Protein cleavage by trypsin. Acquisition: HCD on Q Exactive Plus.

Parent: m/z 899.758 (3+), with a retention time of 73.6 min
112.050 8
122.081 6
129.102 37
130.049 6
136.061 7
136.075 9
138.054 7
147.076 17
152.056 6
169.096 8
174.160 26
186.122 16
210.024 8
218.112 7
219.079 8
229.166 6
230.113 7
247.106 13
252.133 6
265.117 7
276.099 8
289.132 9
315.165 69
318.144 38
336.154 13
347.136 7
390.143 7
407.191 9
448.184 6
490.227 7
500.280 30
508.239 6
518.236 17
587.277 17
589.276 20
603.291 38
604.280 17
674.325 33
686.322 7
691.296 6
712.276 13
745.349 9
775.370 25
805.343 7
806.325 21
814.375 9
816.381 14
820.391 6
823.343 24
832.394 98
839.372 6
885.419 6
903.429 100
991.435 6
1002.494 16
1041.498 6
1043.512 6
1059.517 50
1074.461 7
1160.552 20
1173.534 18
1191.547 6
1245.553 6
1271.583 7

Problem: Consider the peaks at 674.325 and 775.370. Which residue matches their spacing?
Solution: The difference is 101.045, which corresponds to threonine (T), residue mass 101.048.

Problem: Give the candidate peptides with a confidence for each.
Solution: YTAATSNNPATVAM(ox)QTGVAGTACGKPAQ
Confidence in the match: confident, 99%
Could also be: none close

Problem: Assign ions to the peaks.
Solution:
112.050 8 none
122.081 6 none
129.102 37 none
130.049 6 y1-NH3
136.061 7 none
136.075 9 imm Y
138.054 7 none
147.076 17 y1
152.056 6 none
169.096 8 int PA
174.160 26 none
186.122 16 int GK
210.024 8 none
218.112 7 y2
219.079 8 int AM(ox)
229.166 6 none
230.113 7 int QT
247.106 13 b2-H2O
252.133 6 none
265.117 7 b2
276.099 8 int M(ox)Q
289.132 9 int CGK
315.165 69 y3
318.144 38 b3-H2O
336.154 13 b3
347.136 7 int AM(ox)Q
390.143 7 none
407.191 9 b4
448.184 6 int AM(ox)QT
490.227 7 b5-H2O
500.280 30 y5
508.239 6 b5
518.236 17 none
587.277 17 none
589.276 20 none
603.291 38 y6
604.280 17 none
674.325 33 y7
686.322 7 none
691.296 6 b7-H2O
712.276 13 none
745.349 9 none
775.370 25 y8
805.343 7 b8-H2O
806.325 21 b8-NH3
814.375 9 y9-H2O
816.381 14 none
820.391 6 none
823.343 24 none
832.394 98 y9
839.372 6 none
885.419 6 y10-H2O
903.429 100 y10
991.435 6 b10
1002.494 16 y11
1041.498 6 y12-H2O
1043.512 6 none
1059.517 50 y12
1074.461 7 none
1160.552 20 none
1173.534 18 b12-H2O
1191.547 6 b12
1245.553 6 none
1271.583 7 none

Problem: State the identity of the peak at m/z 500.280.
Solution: That's y5 at m/z 500.280, in other words the last 5 residues (GKPAQ), charge 1+.

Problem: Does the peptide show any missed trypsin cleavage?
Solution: It has none.

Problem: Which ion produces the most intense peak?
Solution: It is y10 at m/z 903.429: the last 10 residues (AGTACGKPAQ), charge 1+.